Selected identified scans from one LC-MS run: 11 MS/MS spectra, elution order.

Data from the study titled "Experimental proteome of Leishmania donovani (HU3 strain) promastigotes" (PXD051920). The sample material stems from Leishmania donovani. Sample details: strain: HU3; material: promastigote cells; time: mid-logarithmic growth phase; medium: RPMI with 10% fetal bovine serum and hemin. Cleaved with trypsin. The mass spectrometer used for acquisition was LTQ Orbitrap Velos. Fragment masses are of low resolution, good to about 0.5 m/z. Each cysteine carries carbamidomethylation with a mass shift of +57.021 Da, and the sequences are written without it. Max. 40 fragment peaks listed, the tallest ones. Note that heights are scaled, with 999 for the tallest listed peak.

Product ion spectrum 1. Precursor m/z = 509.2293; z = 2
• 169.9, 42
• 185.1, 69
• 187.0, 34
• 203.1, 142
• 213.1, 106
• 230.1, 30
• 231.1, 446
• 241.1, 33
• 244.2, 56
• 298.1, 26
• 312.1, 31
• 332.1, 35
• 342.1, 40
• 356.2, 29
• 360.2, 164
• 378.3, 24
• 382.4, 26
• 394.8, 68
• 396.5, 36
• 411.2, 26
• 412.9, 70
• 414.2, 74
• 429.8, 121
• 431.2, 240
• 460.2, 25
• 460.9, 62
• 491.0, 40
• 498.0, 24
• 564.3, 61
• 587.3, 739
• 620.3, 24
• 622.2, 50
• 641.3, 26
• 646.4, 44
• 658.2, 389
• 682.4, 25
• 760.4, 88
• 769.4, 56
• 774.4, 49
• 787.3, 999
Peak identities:
m/z 587.3: y5
m/z 658.2: y6 +A
m/z 787.3: y7 +E
m/z 231.1: b2 +TE
m/z 360.2: b3 +E
m/z 431.2: b4 +A
m/z 641.3: y6-17
m/z 769.4: y7-18
m/z 213.1: b2-18
m/z 342.1: b3-18
m/z 203.1: a2
m/z 332.1: a3
Sequence: TEEAPEGER
Posterior probability: 0.90
Molecular formula: C40H64N12O19 | Calculated mass: 1016.4411 Da

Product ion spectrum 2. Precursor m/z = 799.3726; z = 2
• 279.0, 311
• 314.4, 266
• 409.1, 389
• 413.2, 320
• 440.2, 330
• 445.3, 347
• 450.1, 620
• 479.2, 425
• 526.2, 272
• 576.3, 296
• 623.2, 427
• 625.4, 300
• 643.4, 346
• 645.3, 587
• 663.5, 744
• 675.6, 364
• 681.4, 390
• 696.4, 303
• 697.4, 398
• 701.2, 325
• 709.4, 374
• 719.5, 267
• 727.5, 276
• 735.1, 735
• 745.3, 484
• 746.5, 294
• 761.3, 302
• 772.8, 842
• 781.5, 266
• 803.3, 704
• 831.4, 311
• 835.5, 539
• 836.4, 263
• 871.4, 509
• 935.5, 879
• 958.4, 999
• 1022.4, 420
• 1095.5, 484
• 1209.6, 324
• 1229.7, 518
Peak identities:
m/z 576.3: y5
m/z 663.5: y6 +S
m/z 871.4: y8 +AH
m/z 958.4: y9 +S
m/z 1095.5: y10 +H
m/z 1209.6: y11 +N
m/z 727.5: b7
m/z 935.5: b9 +AH
m/z 1022.4: b10 +S
m/z 623.2: b6-17
m/z 781.5: b8-17
Sequence: LSGMNHSAHSWGTGR
Posterior probability: 0.90
Molecular formula: C66H100N24O21S | Calculated mass: 1596.7216 Da

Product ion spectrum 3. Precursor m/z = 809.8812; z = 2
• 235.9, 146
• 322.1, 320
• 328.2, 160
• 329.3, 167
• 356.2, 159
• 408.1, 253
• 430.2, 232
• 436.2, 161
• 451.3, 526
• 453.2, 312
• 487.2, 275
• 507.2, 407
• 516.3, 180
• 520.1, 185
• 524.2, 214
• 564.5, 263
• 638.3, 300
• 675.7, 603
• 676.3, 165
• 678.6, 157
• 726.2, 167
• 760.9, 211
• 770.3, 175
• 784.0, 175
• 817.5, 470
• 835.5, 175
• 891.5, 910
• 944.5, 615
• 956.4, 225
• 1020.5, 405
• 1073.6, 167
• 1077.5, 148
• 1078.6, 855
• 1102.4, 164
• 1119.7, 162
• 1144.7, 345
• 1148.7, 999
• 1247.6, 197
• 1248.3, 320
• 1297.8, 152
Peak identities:
m/z 322.1: y2 +FR
m/z 451.3: y3 +E
m/z 891.5: y7
m/z 1020.5: y8 +E
m/z 1077.5: y9 +G
m/z 1148.7: y10 +A
m/z 1247.6: y11 +V
m/z 944.5: b10
m/z 453.2: b5-18
m/z 524.2: b6-18
Sequence: VNGTVAGESESHEFR
Posterior probability: 0.99
Molecular formula: C67H103N21O26 | Calculated mass: 1617.7383 Da

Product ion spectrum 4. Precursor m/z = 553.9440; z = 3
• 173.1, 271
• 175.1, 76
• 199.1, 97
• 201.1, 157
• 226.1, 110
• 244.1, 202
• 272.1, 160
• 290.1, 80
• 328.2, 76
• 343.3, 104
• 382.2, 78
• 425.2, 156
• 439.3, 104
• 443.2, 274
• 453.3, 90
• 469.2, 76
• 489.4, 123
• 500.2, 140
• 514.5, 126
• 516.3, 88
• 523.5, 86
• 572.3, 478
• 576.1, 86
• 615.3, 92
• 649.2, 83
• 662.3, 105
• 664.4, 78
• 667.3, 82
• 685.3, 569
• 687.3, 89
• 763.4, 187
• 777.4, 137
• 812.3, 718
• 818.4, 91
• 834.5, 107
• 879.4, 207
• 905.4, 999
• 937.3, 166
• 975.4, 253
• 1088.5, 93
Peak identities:
m/z 244.1: y2 +PK
m/z 443.2: y4 +AK
m/z 572.3: y5 +E
m/z 685.3: y6 +L
m/z 343.3: y6^2+
m/z 649.2: b7
m/z 812.3: b8 +Y
m/z 975.4: b9 +Y
m/z 1088.5: b10 +L
m/z 667.3: y6-18
m/z 226.1: a3 or y2-18
m/z 425.2: y7^2+ or y4-18
Sequence: (-17.03)-QAASHGNYYLEAKPK
Posterior probability: 0.90
Molecular formula: C75H110N20O23 | Calculated mass: 1658.8053 Da

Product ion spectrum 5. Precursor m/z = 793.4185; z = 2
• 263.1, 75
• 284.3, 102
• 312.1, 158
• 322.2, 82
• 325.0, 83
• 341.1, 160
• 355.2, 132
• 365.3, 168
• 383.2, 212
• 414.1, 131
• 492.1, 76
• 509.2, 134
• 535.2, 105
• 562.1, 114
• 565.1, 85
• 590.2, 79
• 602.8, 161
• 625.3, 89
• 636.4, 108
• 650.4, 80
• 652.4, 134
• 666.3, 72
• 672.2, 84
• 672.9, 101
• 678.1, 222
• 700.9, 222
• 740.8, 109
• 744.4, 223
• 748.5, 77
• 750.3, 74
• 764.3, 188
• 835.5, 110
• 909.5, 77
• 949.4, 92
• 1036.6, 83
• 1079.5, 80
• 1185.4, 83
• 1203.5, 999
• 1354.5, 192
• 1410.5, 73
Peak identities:
m/z 590.2: y5
m/z 764.3: y7 +SS
m/z 835.5: y8 +A
m/z 1203.5: y12
m/z 284.3: b3 +VSP
m/z 383.2: b4 +V
m/z 909.5: b10
m/z 365.3: b4-18
m/z 355.2: a4
Sequence: VSPVPSALASSSEAQR
Posterior probability: 0.90
Molecular formula: C66H112N20O25 | Calculated mass: 1584.8107 Da

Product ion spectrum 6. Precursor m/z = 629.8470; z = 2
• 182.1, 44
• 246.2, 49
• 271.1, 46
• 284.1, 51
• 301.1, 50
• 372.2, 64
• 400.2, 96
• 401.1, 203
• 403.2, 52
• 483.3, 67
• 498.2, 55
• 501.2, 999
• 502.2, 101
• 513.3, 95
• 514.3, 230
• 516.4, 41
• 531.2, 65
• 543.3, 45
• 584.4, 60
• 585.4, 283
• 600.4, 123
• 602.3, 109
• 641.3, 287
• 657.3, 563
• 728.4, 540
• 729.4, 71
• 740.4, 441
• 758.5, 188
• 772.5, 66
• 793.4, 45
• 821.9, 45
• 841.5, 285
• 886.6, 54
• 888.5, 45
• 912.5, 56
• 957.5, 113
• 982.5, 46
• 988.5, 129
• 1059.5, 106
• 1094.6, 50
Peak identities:
m/z 501.2: y4
m/z 600.4: y5 +V
m/z 657.3: y6 +G
m/z 728.4: y7 +A
m/z 841.5: y8 +L
m/z 988.5: y9 +F
m/z 1059.5: y10 +A
m/z 271.1: b3 +QAA
m/z 531.2: b5 +FL
m/z 602.3: b6 +A
m/z 758.5: b8 +GV
m/z 483.3: y4-18
m/z 182.1: b2-18
m/z 400.2: b4-18
m/z 401.1: b4-17
m/z 513.3: b5-18
m/z 514.3: b5-17
m/z 584.4: b6-18
m/z 585.4: b6-17
m/z 641.3: b7-18
m/z 740.4: b8-18
m/z 1094.6: b11-18
m/z 502.2: y4 M+1
m/z 729.4: y7 M+1
Sequence: QAAFLAGVPQEK
Posterior probability: 0.99
Molecular formula: C57H91N15O17 | Calculated mass: 1257.6717 Da

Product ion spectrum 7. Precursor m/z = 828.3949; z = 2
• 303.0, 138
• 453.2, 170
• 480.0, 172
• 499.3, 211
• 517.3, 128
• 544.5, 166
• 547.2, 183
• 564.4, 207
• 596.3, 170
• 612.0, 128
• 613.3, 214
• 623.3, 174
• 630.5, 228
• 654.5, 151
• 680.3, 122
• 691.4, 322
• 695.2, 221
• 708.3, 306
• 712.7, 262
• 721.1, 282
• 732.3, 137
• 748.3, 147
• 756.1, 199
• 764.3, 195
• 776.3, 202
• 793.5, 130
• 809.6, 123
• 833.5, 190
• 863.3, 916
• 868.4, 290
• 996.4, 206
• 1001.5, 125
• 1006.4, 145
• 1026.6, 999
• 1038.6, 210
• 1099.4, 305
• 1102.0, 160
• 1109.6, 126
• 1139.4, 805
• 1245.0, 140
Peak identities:
m/z 303.0: y2 +QR
m/z 547.2: y4 +DE
m/z 691.4: y6 +GS
m/z 863.3: y8 +GD
m/z 1026.6: y9 +Y
m/z 1139.4: y10 +I
m/z 517.3: b4
m/z 630.5: b5 +I
m/z 793.5: b6 +Y
m/z 1109.6: b10
m/z 499.3: b4-18
m/z 613.3: b5-17
m/z 776.3: b6-17
m/z 833.5: b7-17
Sequence: LFQQIYGDGSDEQR
Posterior probability: 0.90
Molecular formula: C71H106N20O26 | Calculated mass: 1654.7587 Da

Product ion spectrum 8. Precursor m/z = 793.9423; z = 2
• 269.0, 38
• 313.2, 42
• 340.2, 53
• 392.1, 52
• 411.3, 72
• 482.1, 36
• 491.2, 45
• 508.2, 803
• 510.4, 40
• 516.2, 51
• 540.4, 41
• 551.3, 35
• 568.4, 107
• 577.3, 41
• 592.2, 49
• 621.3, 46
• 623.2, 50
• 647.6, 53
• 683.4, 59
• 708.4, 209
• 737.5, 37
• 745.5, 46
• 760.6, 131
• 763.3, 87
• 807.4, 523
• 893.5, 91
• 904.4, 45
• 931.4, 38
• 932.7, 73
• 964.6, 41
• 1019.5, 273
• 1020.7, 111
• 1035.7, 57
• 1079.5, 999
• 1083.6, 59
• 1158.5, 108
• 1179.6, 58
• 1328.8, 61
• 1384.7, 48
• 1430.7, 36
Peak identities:
m/z 508.2: y4
m/z 623.2: y5 +D
m/z 807.4: y7 +LA
m/z 1019.5: y9 +PD
m/z 510.4: y9^2+
m/z 313.2: b4
m/z 568.4: b6 +VR
m/z 893.5: b9 +PDL
m/z 964.6: b10 +A
m/z 1079.5: b11 +D
m/z 392.1: y3-17
m/z 491.2: y4-17
m/z 904.4: y8-18
m/z 1158.5: y10-17
m/z 1328.8: y12-17
m/z 551.3: b6-17
m/z 763.3: b8-17
m/z 1384.7: a14
m/z 1020.7: y9 M+1
Sequence: AVAAVRPDLADVSFR
Posterior probability: 0.90
Molecular formula: C70H115N21O21 | Calculated mass: 1585.8576 Da

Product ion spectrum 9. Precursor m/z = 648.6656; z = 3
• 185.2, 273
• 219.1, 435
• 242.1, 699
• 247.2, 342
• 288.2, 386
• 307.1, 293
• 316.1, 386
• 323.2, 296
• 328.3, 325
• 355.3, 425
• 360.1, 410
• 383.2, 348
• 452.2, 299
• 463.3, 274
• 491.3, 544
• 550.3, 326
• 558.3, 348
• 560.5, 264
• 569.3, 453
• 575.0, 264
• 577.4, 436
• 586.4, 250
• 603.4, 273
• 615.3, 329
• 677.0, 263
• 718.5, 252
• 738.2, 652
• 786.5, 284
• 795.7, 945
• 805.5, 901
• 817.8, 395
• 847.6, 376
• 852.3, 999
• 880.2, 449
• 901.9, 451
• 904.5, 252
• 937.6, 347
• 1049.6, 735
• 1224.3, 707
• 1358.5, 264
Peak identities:
m/z 558.3: y4
m/z 575.0: y9^2+
m/z 738.2: y12^2+ +VQV
m/z 795.7: y13^2+ +D
m/z 852.3: y14^2+ +L
m/z 901.9: y15^2+ +V
m/z 242.1: b3 +AAV
m/z 355.3: b4 +L
m/z 569.3: b6 +DV
m/z 463.3: b9^2+ +QVQ
m/z 288.2: y2-18
m/z 786.5: y13-18^2+
m/z 452.2: b5-18
m/z 603.4: b12-18^2+
Sequence: AAVLDVQVQDALYDHMR
Posterior probability: 0.90
Molecular formula: C84H134N24O27S | Calculated mass: 1942.9571 Da

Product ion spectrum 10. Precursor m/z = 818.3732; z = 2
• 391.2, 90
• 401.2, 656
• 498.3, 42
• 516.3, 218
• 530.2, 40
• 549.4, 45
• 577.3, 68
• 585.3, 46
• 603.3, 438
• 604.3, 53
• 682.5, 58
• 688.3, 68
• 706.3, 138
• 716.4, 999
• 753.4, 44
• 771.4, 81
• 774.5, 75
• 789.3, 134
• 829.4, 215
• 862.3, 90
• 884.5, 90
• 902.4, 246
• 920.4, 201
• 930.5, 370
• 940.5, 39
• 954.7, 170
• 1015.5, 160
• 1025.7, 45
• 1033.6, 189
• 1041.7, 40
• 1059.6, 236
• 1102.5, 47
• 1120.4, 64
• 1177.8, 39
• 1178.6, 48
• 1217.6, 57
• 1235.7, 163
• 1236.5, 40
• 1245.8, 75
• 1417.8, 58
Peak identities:
m/z 401.2: y3 +PER
m/z 516.3: y4 +D
m/z 603.3: y5 +S
m/z 716.4: y6 +L
m/z 829.4: y7 +I
m/z 930.5: y8 +T
m/z 1059.6: y9 +E
m/z 530.2: y9^2+
m/z 1417.8: y12 +GDW
m/z 391.2: b4
m/z 577.3: b5 +W
m/z 706.3: b6 +E
m/z 920.4: b8 +TI
m/z 1033.6: b9 +L
m/z 1120.4: b10 +S
m/z 1235.7: b11 +D
m/z 498.3: y4-18
m/z 585.3: y5-18
m/z 1041.7: y9-18
m/z 688.3: b6-18
m/z 789.3: b7-18
m/z 902.4: b8-18
m/z 1015.5: b9-18
m/z 1102.5: b10-18
m/z 1217.6: b11-18
m/z 549.4: a5
m/z 604.3: y5 M+1
m/z 1236.5: b11 M+1
Sequence: MSGDWETILSDPER
Posterior probability: 0.99
Molecular formula: C69H106N18O26S | Calculated mass: 1634.7246 Da

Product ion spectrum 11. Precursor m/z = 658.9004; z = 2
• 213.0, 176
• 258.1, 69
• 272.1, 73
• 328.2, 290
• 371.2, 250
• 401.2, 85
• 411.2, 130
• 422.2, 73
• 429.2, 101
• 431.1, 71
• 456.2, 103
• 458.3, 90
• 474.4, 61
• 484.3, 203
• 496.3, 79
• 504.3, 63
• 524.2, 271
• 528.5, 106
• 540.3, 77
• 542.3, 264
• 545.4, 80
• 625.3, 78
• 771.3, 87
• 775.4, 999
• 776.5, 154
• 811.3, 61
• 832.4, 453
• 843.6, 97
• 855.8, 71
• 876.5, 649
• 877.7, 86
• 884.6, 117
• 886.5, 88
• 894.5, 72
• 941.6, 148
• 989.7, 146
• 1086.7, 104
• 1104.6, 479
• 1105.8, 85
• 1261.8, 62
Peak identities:
m/z 775.4: y7
m/z 876.5: y8 +T
m/z 1104.6: y10 +DL
m/z 213.0: b2 +VL
m/z 328.2: b3 +D
m/z 542.3: b5 +LT
m/z 1086.7: y10-18
m/z 524.2: b5-18
m/z 989.7: y9 or b10-18
m/z 776.5: y7 M+1
m/z 1105.8: y10 M+1
Sequence: VLDLTPLIAAYK
Posterior probability: 0.90
Molecular formula: C63H105N13O17 | Calculated mass: 1315.7751 Da